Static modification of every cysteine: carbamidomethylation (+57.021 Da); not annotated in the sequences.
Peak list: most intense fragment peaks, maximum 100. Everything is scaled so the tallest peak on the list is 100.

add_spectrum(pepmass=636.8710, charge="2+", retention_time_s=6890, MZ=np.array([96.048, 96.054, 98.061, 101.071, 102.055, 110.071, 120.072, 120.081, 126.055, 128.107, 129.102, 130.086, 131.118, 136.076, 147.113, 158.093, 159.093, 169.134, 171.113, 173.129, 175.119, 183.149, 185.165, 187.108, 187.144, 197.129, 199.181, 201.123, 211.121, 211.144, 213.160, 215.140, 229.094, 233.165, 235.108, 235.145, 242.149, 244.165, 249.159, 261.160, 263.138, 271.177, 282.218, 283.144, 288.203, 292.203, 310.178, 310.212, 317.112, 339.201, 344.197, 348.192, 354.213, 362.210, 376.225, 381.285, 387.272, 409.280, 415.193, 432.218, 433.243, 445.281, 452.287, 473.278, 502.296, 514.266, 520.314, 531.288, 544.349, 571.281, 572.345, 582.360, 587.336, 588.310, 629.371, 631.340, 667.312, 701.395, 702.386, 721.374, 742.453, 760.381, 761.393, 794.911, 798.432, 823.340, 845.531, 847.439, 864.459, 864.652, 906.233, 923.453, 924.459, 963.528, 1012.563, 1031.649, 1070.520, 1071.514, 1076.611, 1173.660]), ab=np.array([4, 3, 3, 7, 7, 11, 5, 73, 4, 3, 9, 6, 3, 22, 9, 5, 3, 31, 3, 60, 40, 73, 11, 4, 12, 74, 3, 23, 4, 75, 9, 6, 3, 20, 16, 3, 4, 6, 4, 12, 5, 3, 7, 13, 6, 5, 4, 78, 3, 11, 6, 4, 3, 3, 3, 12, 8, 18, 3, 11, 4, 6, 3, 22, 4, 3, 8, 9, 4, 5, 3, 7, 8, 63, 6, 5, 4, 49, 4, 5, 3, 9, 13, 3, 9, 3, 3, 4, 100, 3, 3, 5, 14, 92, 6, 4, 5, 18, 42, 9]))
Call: VPIVYIGVGAER
Confidence: near certain, 99%
PTMs: none
Intensity explained: 63%
Bond coverage: 9 of 11
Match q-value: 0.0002
Species: Caenorhabditis elegans
Residues whose order the peaks leave open: G9-E11
Labelled peaks: [(864.459, "y8"), (963.528, "y9"), (310.212, "b3"), (211.144, "int. PI"), (197.129, "b2"), (183.149, "int. PI-CO"), (588.310, "y6"), (701.395, "y7"), (1076.611, "y10"), (175.119, "y1"), (169.134, "a2"), (136.076, "immonium Y"), (473.278, "int. PIVY"), (409.280, "b4"), (381.285, "a4"), (185.165, "int. IV-CO"), (432.218, "y4"), (1173.660, "y11"), (531.288, "y5"), (213.160, "int. IV"), (587.336, "y11²⁺"), (282.218, "a3"), (102.055, "immonium E"), (571.281, "y6-NH3"), (263.138, "int. VY"), (158.093, "y1-NH3"), (292.203, "b3-H2O"), (544.349, "a5"), (433.243, "int. VYIG"), (847.439, "y8-NH3"), (376.225, "int. IVY"), (742.453, "b7"), (415.193, "y4-NH3"), (171.113, "int. IG"), (235.145, "int. VY-CO"), (572.345, "b5"), (514.266, "y5-NH3")]

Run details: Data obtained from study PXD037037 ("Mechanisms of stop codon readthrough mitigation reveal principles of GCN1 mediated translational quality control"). Species in the dataset: Caenorhabditis elegans and Homo sapiens. Protein digestion was performed with trypsin. Fragmentation was carried out by HCD, with Q Exactive HF as the instrument.